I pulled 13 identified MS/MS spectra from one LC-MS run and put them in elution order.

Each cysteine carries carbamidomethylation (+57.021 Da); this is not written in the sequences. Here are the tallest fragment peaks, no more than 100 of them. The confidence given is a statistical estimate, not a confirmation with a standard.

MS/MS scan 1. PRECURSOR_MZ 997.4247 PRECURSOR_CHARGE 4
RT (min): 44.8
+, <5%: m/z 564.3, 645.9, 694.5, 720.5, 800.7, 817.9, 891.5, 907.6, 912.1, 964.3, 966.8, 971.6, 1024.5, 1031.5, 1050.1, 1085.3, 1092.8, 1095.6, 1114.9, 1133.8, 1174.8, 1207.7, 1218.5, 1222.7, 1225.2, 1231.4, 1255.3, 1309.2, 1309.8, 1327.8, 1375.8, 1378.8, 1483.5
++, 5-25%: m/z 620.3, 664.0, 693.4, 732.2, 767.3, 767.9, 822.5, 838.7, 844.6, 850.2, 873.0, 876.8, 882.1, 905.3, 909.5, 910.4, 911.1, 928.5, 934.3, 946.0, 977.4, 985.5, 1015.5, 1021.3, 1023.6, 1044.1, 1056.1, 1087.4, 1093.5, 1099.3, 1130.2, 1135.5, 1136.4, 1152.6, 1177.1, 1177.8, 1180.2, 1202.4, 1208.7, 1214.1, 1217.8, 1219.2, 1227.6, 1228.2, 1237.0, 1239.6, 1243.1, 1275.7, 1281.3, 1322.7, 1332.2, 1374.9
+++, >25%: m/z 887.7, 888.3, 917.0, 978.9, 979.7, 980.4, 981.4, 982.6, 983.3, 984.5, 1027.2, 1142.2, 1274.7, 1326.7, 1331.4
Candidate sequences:
  VSTKDDEQSNEDNATANNQKDENISSENSEENTSDK, 99%
Calculated monoisotopic mass: 3985.6653 Da
Order taken from the database: V1-A14, A16-Q19, D21-E22, T33-D35
Fragment ions: 564.3 y5 | 664.0 y12++ | 693.4 y6 | 694.5 y6 13C | 767.3 b14++ | 822.5 y7 | 850.2 b23+++ | 891.5 y8-H2O | 909.5 y8 | 910.4 y8 13C | 917.0 b25+++ | 1023.6 y9 | 1024.5 y9 13C | 1031.5 b19++ | 1056.1 b29+++ | 1095.6 b20++ | 1099.3 b30+++ | 1152.6 y10 | 1177.1 y21++ | 1180.2 b32+++ | 1217.8 b22++ | 1227.6 y22++ | 1239.6 y11 | 1274.7 b23++ | 1281.3 b35+++ | 1326.7 y12 | 1327.8 y12 13C | 1331.4 b24++ | 1374.9 b25++

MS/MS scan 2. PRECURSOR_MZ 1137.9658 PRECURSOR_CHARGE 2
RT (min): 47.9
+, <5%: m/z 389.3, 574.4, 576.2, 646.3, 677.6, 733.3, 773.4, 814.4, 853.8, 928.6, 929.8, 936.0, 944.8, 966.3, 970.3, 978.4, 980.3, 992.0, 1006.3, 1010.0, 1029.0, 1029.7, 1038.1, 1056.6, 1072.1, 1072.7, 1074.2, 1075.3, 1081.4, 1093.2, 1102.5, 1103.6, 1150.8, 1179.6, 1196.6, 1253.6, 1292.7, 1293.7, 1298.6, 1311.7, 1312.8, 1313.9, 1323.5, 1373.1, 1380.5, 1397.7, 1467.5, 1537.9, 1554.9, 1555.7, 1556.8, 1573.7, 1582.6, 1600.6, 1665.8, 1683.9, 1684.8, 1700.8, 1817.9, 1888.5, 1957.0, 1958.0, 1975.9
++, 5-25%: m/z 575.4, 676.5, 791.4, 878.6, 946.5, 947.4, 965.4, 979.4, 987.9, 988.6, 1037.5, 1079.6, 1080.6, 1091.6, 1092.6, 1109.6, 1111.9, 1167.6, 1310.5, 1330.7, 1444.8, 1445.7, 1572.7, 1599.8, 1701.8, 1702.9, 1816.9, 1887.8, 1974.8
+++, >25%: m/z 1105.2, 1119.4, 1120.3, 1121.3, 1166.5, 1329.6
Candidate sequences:
  NSVSADEQDYSNSSDTGENQK, 99%
Calculated monoisotopic mass: 2273.9156 Da
Order taken from the database: N1-S2, G17-E18, N19-K21
Fragment ions: 389.3 y3 | 574.4 b6 | 575.4 y5 | 676.5 y6 | 677.6 y6 13C | 791.4 y7 | 878.6 y8 | 928.6 b9-H2O | 929.8 b9-H2O 13C | 946.5 b9 | 947.4 b9 13C | 965.4 y9 | 966.3 y9 13C | 987.9 y18++ | 1037.5 y19++ | 1072.1 y20-H2O++ | 1079.6 y10 | 1080.6 y10 13C | 1091.6 b10-H2O | 1092.6 b10-NH3 | 1109.6 b10 | 1166.5 y11 | 1167.6 y11 13C | 1179.6 b11-NH3 | 1196.6 b11 | 1292.7 b12-H2O | 1310.5 b12 | 1329.6 y12 | 1330.7 y12 13C | 1397.7 b13 | 1444.8 y13 | 1445.7 y13 13C | 1555.7 y14-NH3 | 1556.8 y14-NH3 13C | 1572.7 y14 | 1573.7 y14 13C | 1582.6 b15-NH3 | 1599.8 b15 | 1700.8 b16 | 1701.8 y15 | 1702.9 y15 13C | 1816.9 y16 | 1817.9 y16 13C | 1887.8 y17 | 1974.8 y18 | 1975.9 y18 13C

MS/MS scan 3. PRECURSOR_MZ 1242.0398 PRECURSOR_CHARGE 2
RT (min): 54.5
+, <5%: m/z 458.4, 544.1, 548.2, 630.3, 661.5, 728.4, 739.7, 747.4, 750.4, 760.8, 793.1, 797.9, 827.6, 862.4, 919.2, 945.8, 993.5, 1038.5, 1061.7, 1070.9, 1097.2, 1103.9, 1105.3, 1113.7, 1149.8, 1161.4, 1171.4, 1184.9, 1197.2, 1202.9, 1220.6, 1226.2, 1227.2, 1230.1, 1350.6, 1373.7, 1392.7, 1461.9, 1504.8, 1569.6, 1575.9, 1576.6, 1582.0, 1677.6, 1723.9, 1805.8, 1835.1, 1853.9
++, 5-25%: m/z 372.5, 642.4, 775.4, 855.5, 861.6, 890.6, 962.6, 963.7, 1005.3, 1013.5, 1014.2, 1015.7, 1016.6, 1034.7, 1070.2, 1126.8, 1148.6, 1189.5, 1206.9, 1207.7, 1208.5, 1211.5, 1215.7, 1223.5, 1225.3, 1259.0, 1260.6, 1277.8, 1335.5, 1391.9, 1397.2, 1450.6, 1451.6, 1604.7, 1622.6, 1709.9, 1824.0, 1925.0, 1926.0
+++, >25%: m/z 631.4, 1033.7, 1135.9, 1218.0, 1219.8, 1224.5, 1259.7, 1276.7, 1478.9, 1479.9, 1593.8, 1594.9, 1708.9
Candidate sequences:
  NVMITTDDDSDQDATTESGDKPK, 99%
Calculated monoisotopic mass: 2482.0653 Da
Order taken from the database: N1-V2, S18-D20, K21-K23
Fragment ions: 372.5 y3 | 458.4 b4 | 631.4 y6 | 642.4 b6-H2O | 747.4 a7 | 775.4 b7 | 861.6 y8 | 890.6 b8 | 962.6 y9 | 963.7 y9 13C | 1013.5 y19++ | 1015.7 y10-H2O | 1033.7 y10 | 1034.7 y10 13C | 1070.2 y20++ | 1126.8 y21-H2O++ | 1135.9 y21++ | 1148.6 y11 | 1149.8 y11 13C | 1189.5 b11-H2O | 1207.7 b11 | 1208.5 b11 13C | 1259.7 y12-NH3 | 1260.6 y12-NH3 13C | 1276.7 y12 | 1277.8 y12 13C | 1335.5 b12 | 1373.7 y13-H2O | 1391.9 y13 | 1392.7 y13 13C | 1450.6 b13 | 1451.6 b13 13C | 1461.9 y14-NH3 | 1478.9 y14 | 1479.9 y14 13C | 1504.8 b14-NH3 | 1575.9 y15-H2O | 1593.8 y15 | 1594.9 y15 13C | 1604.7 b15-H2O | 1622.6 b15 | 1708.9 y16 | 1709.9 y16 13C | 1723.9 b16 | 1805.8 y17-H2O | 1824.0 y17 | 1925.0 y18 | 1926.0 y18 13C

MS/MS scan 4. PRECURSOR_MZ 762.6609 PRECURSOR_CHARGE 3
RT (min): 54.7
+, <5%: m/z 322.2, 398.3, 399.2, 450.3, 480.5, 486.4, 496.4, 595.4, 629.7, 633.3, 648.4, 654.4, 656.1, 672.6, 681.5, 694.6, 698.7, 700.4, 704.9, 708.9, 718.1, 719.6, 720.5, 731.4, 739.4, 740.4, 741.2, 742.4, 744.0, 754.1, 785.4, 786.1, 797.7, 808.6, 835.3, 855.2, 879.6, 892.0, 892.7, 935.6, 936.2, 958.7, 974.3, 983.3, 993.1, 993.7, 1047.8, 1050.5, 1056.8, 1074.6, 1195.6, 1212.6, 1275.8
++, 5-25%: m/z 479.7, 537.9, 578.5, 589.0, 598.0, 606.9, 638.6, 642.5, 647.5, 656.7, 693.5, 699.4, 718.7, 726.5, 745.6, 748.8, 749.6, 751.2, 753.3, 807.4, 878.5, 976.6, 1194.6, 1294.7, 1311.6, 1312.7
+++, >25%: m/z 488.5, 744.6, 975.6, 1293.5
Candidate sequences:
  EGDDSNVNHEDVPANDQQFR, 99%
Calculated monoisotopic mass: 2284.9581 Da
Order taken from the database: E1-D3, S5-V7, N8-D11, Q17-R20
Fragment ions: 488.5 y8++ | 537.9 y9++ | 578.5 y4 | 606.9 b11++ | 647.5 b12-H2O++ | 656.7 b12++ or y17-H2O+++ | 693.5 y5 | 694.6 y5 13C | 699.4 b7-H2O | 700.4 b7-H2O 13C | 731.4 b14-H2O++ | 740.4 b14++ | 785.4 y13++ | 807.4 y6 | 808.6 y6 13C | 855.2 b16++ | 878.5 y7 | 879.6 y7 13C | 935.6 y16++ | 975.6 y8 | 976.6 y8 13C | 993.1 y17++ | 1074.6 y9 | 1194.6 b11-H2O | 1195.6 b11-H2O 13C | 1212.6 b11 | 1293.5 b12-H2O | 1294.7 b12-H2O 13C | 1311.6 b12 | 1312.7 b12 13C

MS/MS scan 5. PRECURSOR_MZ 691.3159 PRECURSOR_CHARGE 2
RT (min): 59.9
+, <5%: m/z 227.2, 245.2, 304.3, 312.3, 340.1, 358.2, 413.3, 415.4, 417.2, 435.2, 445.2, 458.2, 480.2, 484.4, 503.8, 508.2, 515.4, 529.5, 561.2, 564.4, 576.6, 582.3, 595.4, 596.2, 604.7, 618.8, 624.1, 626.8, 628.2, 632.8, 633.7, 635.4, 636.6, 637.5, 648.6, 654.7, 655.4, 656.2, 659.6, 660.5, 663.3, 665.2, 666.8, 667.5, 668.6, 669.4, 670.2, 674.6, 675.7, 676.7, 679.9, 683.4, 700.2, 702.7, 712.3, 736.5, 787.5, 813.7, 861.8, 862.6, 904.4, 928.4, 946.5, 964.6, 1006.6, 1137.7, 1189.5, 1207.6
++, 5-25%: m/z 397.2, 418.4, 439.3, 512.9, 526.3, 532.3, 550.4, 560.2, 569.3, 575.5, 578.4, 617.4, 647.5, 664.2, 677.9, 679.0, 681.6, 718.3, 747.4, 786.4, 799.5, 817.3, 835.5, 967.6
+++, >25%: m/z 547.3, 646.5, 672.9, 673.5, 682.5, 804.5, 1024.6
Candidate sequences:
  EDIGYGTVENER, 99%
Calculated monoisotopic mass: 1380.6157 Da
Order taken from the database: E1-D2, E11-R12
Fragment ions: 304.3 y2 | 358.2 b3 | 397.2 b4-H2O | 418.4 y3 | 512.9 y9++ | 547.3 y4 | 550.4 a5 | 560.2 b5-H2O or y10-H2O++ | 569.3 y10++ | 578.4 b5 | 617.4 b6-H2O | 646.5 y5 | 682.5 precursor-H2O++ | 736.5 b7 | 747.4 y6 | 786.4 y7-H2O | 804.5 y7 | 817.3 b8-H2O | 835.5 b8 | 946.5 b9-H2O | 964.6 b9 | 967.6 y8 | 1006.6 y9-H2O | 1024.6 y9

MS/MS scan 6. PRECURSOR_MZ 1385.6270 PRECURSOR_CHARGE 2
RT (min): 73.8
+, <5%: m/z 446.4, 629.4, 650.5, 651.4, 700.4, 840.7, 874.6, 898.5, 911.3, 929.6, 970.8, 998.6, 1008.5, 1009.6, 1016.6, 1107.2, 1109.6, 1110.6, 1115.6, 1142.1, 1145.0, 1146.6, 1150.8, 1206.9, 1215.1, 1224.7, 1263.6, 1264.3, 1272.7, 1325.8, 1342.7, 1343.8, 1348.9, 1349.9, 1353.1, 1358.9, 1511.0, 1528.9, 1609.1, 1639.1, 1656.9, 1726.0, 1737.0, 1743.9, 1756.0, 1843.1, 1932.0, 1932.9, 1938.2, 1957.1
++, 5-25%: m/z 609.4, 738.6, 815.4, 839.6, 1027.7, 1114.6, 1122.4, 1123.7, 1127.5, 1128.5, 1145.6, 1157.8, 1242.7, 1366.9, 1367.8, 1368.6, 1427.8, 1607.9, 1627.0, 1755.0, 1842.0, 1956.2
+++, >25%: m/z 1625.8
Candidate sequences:
  IIDESAADNSEPTGQQSGMTEYVATR, 99%
Calculated monoisotopic mass: 2769.2399 Da
Order taken from the database: P12-T13, G14-Q16, V23-R26
Fragment ions: 446.4 y4 | 609.4 y5 | 700.4 b7 | 738.6 y6 | 815.4 b8 | 839.6 y7 | 840.7 y7 13C | 970.8 y8 | 998.6 b10-H2O | 1016.6 b10 | 1027.7 y9 | 1107.2 y21++ | 1114.6 y10 | 1115.6 y10 13C | 1127.5 b11-H2O | 1145.6 b11 | 1146.6 b11 13C | 1150.8 y22++ | 1215.1 y23++ | 1242.7 b12 or y11 | 1272.7 y24++ | 1427.8 y13 | 1607.9 y15-H2O | 1609.1 y15-H2O 13C | 1625.8 y15 | 1639.1 b16-H2O | 1656.9 b16 | 1737.0 y16-H2O | 1743.9 b17 | 1755.0 y16 | 1756.0 y16 13C | 1842.0 y17 | 1843.1 y17 13C | 1932.0 b19 | 1932.9 b19 13C | 1956.2 y18 | 1957.1 y18 13C

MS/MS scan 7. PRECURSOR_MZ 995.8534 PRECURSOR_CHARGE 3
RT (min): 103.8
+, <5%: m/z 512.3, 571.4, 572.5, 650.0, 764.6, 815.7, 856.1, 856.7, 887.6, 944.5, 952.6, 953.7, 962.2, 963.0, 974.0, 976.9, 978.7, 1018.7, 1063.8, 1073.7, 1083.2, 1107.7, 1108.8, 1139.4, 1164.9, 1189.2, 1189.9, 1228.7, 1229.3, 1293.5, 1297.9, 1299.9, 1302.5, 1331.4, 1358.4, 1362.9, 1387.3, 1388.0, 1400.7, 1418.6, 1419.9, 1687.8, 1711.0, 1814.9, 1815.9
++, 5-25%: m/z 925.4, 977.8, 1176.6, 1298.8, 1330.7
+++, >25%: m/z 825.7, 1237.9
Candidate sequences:
  VLIGEPPDELPDPLSDPKPEVIEMIDK, 99%
Calculated monoisotopic mass: 2984.5304 Da
Order taken from the database: V1-L2, G4-E5, P7-D8, P11-D12, P13-D16, P17-I22, E23-K27
Fragment ions: 512.3 b5 | 650.0 y11++ | 825.7 y22+++ | 856.1 y15++ | 887.6 y24+++ | 925.4 y25+++ | 962.2 y17++ | 1018.7 y18++ | 1083.2 y19++ | 1176.6 b22++ | 1189.2 y21++ | 1228.7 y22-H2O++ | 1237.9 y22++ | 1298.8 y11 | 1299.9 y11 13C | 1330.7 y24++ | 1687.8 b16

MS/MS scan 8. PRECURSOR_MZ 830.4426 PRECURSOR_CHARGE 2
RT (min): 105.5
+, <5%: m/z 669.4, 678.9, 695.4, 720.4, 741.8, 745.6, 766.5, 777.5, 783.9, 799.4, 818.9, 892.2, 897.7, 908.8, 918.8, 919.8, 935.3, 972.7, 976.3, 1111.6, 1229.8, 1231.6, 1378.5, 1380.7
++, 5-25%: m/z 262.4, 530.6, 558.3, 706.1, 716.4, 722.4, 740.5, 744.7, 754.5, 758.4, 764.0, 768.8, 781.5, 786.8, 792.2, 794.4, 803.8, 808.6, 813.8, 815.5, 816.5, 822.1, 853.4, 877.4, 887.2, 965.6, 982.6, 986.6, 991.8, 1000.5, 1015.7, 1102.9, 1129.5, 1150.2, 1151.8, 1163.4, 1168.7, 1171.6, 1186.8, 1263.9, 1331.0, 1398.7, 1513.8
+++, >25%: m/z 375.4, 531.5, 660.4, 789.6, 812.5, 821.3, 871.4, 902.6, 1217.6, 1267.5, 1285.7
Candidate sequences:
  EVTLDSLLEEGVLDK, 99%
Calculated monoisotopic mass: 1658.8614 Da
Order taken from the database: E1-V2, T3-L4
Fragment ions: 262.4 y2 | 375.4 y3 | 531.5 y5 | 558.3 b5 | 660.4 y6 | 716.4 y13++ | 740.5 b7-H2O | 758.4 b7 | 789.6 y7 | 821.3 precursor-H2O++ | 853.4 b8-H2O | 871.4 b8 | 902.6 y8 | 982.6 b9-H2O | 1000.5 b9 | 1015.7 y9 | 1102.9 y10 | 1111.6 b10-H2O | 1129.5 b10 | 1168.7 b11-H2O | 1186.8 b11 | 1217.6 y11 | 1285.7 b12 | 1380.7 b13-H2O | 1398.7 b13 | 1513.8 b14

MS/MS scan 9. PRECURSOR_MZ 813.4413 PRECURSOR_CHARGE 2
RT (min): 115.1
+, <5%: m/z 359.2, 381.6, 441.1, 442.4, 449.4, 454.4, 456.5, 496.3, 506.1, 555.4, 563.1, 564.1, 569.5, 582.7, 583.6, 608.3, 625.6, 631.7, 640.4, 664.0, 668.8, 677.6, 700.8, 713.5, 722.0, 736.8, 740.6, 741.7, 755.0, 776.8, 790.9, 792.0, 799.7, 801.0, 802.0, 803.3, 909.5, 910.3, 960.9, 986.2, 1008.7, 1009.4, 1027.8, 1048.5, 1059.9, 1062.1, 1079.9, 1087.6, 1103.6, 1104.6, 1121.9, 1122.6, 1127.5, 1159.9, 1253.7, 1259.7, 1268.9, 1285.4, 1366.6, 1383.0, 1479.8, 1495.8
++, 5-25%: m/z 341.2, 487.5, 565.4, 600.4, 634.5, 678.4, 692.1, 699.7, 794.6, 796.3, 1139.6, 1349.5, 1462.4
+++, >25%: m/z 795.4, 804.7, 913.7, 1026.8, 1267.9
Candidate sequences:
  QDDPGSLVDVLNILK, 99%
Calculated monoisotopic mass: 1624.8672 Da
Order taken from the database: Q1-D2, P4-S6, V8-D9, V10-L11, N12-L14
Fragment ions: 341.2 b3-H2O | 359.2 b3 | 487.5 y4 | 600.4 b6 | 634.5 y12++ | 692.1 y13++ | 699.7 y6 | 700.8 y6 13C | 713.5 b7 | 794.6 b8-H2O | 795.4 b8-NH3 | 796.3 b8-NH3 13C | 804.7 precursor-H2O++ | 913.7 y8 | 1026.8 y9 | 1027.8 y9 13C | 1139.6 b11 | 1267.9 y12 | 1268.9 y12 13C | 1383.0 y13 | 1479.8 b14

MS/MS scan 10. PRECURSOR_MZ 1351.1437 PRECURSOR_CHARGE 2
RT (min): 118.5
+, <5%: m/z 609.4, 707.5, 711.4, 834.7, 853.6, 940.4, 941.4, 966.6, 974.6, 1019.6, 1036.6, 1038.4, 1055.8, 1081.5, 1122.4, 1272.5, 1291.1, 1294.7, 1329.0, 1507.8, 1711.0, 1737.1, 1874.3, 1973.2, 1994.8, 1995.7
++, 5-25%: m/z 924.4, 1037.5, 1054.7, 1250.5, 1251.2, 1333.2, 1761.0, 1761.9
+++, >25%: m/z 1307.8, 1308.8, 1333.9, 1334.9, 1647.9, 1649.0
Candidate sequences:
  NSPAEDDVIIPQDILDCVVTNSMR, 90%
Calculated monoisotopic mass: 2700.2735 Da
Order taken from the database: N1-D7, P11-D13, C17-V18, V19-R24
Fragment ions: 707.5 y6 | 711.4 b7-H2O | 924.4 b9-NH3 | 941.4 b9 | 966.6 y8 | 1036.6 b10-H2O | 1037.5 b10-NH3 | 1038.4 b10-NH3 13C | 1054.7 b10 | 1055.8 b10 13C | 1081.5 y9 | 1307.8 y11 | 1308.8 y11 13C | 1507.8 b14 | 1647.9 y14 | 1649.0 y14 13C | 1761.0 y15 | 1761.9 y15 13C | 1874.3 y16 | 1973.2 y17

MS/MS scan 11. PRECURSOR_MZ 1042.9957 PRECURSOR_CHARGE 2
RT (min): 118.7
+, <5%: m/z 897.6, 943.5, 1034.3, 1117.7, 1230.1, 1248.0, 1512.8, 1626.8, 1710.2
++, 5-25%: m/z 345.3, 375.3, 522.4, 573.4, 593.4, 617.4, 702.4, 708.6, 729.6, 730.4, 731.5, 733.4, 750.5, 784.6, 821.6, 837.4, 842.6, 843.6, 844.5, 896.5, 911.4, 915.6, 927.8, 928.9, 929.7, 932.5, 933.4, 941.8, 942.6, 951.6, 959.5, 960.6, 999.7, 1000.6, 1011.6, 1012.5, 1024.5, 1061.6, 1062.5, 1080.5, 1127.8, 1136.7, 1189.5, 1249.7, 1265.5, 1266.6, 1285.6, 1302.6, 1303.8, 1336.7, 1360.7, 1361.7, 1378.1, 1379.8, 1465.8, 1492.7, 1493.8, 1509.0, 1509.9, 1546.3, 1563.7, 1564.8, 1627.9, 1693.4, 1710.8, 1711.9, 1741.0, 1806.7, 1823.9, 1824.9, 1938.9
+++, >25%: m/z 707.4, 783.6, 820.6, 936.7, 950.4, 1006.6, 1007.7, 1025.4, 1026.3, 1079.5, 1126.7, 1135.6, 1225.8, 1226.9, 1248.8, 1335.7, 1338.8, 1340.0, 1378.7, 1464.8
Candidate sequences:
  VENDYESLEWLNAFLDK, 99%
Calculated monoisotopic mass: 2083.9739 Da
Order taken from the database: V1-E2, N3-D4
Fragment ions: 375.3 y3 | 522.4 y4 | 593.4 y5 | 707.4 y6 | 708.6 y6 13C | 733.4 b6-NH3 | 750.5 b6 | 820.6 y7 | 821.6 y7 13C | 837.4 b7 | 928.9 y15++ | 932.5 b8-H2O | 933.4 b8-NH3 | 950.4 b8 | 951.6 b8 13C | 1006.6 y8 | 1007.7 y8 13C | 1061.6 b9-H2O | 1079.5 b9 | 1080.5 b9 13C | 1117.7 y9-H2O | 1135.6 y9 | 1136.7 y9 13C | 1248.8 y10 | 1249.7 y10 13C | 1265.5 b10 | 1266.6 b10 13C | 1335.7 y11 | 1336.7 y11 13C | 1360.7 b11-H2O | 1361.7 b11-NH3 | 1378.7 b11 | 1379.8 b11 13C | 1464.8 y12 | 1465.8 y12 13C | 1492.7 b12 | 1493.8 b12 13C | 1563.7 b13 | 1564.8 b13 13C | 1627.9 y13 | 1710.8 b14 | 1711.9 b14 13C | 1823.9 b15 | 1824.9 b15 13C | 1938.9 b16

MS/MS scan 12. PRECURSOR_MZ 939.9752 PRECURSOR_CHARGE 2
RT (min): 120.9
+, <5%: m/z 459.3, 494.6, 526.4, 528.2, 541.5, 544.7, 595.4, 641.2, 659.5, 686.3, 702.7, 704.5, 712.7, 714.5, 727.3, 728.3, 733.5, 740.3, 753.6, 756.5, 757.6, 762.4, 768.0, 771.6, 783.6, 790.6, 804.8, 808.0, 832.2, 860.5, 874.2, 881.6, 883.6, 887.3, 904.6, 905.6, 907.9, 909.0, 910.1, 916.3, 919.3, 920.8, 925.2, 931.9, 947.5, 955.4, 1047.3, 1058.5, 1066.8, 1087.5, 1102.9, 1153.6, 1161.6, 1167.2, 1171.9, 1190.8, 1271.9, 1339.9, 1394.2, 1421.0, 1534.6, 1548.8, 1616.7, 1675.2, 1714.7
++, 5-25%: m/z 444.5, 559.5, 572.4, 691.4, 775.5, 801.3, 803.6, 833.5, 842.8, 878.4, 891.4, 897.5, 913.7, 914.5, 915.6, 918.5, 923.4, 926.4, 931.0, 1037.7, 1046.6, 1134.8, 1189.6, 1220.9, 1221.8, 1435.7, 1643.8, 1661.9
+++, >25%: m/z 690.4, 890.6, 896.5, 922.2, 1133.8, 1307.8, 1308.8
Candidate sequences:
  LDDDISSSVGSIMDLLAK, 99%
Calculated monoisotopic mass: 1877.9292 Da
Order taken from the database: V9-G10, A17-K18
Fragment ions: 444.5 y4 | 459.3 b4 | 541.5 y5-H2O | 559.5 y5 | 572.4 b5 | 659.5 b6 | 690.4 y6 | 691.4 y6 13C | 803.6 y7 | 833.5 b8 | 883.6 y17++ | 890.6 y8 | 891.4 y8 13C | 914.5 b9-H2O | 915.6 b9-H2O 13C | 931.0 precursor-H2O++ | 1046.6 y10 | 1058.5 b11-H2O | 1133.8 y11 | 1134.8 y11 13C | 1189.6 b12 | 1190.8 b12 13C | 1220.9 y12 | 1221.8 y12 13C | 1307.8 y13 | 1308.8 y13 13C | 1421.0 y14 | 1435.7 b14 | 1548.8 b15 | 1661.9 b16

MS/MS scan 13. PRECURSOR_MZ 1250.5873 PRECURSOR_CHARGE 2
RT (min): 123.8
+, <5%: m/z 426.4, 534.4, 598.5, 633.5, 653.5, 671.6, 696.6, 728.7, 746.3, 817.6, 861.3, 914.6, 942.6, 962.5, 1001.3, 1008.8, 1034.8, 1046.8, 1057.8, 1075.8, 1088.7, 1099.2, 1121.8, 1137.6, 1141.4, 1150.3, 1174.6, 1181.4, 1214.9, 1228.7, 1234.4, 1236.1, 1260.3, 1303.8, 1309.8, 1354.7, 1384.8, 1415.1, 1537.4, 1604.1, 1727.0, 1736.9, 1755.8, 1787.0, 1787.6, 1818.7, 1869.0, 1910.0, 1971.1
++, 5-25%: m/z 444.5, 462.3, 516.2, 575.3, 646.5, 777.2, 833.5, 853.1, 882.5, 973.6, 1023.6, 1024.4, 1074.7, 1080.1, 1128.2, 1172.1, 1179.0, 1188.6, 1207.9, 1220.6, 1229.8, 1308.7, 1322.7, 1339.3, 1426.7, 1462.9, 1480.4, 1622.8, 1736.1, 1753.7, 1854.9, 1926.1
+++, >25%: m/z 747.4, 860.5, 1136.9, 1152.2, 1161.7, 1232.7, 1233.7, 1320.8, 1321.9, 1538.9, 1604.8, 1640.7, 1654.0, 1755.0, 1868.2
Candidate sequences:
  EASDMVLTDDDFSTILTAIEEGK, 99%
Calculated monoisotopic mass: 2499.1574 Da
Order taken from the database: E1-M5, E20-K23
Fragment ions: 462.3 y4 | 516.2 b5-H2O | 534.4 b5 | 575.3 y5 | 633.5 b6 | 646.5 y6 | 746.3 b7 | 747.4 y7 | 860.5 y8 | 861.3 y8 13C | 962.5 b9 | 973.6 y9 | 1057.8 y10-NH3 | 1074.7 y10 | 1075.8 y10 13C | 1161.7 y11 | 1174.6 b11-H2O | 1308.7 y12 | 1309.8 y12 13C | 1426.7 b13 | 1538.9 y14 | 1622.8 b15-H2O | 1640.7 b15 | 1654.0 y15 | 1753.7 b16 | 1755.0 y16 | 1755.8 y16 13C | 1854.9 b17 | 1868.2 y17 | 1869.0 y17 13C | 1926.1 b18

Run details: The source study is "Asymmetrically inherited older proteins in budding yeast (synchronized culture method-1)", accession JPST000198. Organism: Saccharomyces cerevisiae. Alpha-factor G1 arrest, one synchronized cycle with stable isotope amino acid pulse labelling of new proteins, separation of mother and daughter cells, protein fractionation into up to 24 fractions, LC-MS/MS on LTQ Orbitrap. Sample conditions: material: mother cells; treatment: alpha-factor synchronization; time: one cell cycle after G1 release; fraction: fraction 1. The enzyme used for digestion was trypsin. Note that the instrument was LTQ Orbitrap. Fragment tolerance: 0.5 m/z.